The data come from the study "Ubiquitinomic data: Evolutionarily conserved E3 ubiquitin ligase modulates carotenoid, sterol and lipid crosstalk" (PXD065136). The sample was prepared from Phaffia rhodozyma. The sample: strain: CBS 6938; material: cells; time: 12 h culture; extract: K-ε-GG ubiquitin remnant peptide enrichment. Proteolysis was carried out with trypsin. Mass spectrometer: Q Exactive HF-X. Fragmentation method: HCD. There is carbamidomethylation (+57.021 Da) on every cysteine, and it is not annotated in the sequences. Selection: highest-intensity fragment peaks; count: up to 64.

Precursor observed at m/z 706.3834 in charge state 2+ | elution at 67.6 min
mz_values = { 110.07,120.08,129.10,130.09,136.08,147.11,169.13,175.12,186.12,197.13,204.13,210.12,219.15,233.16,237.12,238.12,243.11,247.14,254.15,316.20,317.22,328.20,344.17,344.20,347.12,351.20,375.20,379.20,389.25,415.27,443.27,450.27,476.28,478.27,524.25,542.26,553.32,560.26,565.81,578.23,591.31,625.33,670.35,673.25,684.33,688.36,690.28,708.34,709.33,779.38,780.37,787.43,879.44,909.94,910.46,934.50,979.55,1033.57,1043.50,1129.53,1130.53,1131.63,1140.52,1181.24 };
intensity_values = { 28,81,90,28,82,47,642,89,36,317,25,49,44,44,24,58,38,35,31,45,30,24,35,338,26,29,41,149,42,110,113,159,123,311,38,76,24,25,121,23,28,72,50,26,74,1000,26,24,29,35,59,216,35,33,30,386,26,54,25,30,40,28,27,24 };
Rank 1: (-17.03)-QAVPVFVPDSK(+114.04)K
Confidence: secure
Lower-ranked matches: none
Modified residues: cyclisation to pyroglutamate on the N-terminus and a diglycine remnant of ubiquitin on K11 | Formula: C65H102N16O19 | Theoretical neutral mass: 1410.7507 Da | Error: +1.1 ppm | Bond coverage: 9 of 11 | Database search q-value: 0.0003 | Taxon: Phaffia rhodozyma
Annotation: 147.11: y1, 389.25: y2, 476.28: y3, 591.31: y4, 688.36: y5, 787.43: y6, 934.50: y7, 1033.57: y8, 565.81: y9²⁺, 379.20: b4, 478.27: b5, 625.33: b6, 129.10: y1-H2O, 130.09: y1-NH3, 670.35: y5-H2O, 254.15: a3, 351.20: a4, 450.27: a5, 169.13: internal VP-CO, 197.13: internal VP, 219.15: internal VF-CO, 247.14: internal VF, 344.20: internal PVF, 443.27: internal VPVF, 542.26: internal PDSK(+114.04), 120.08: Imm-F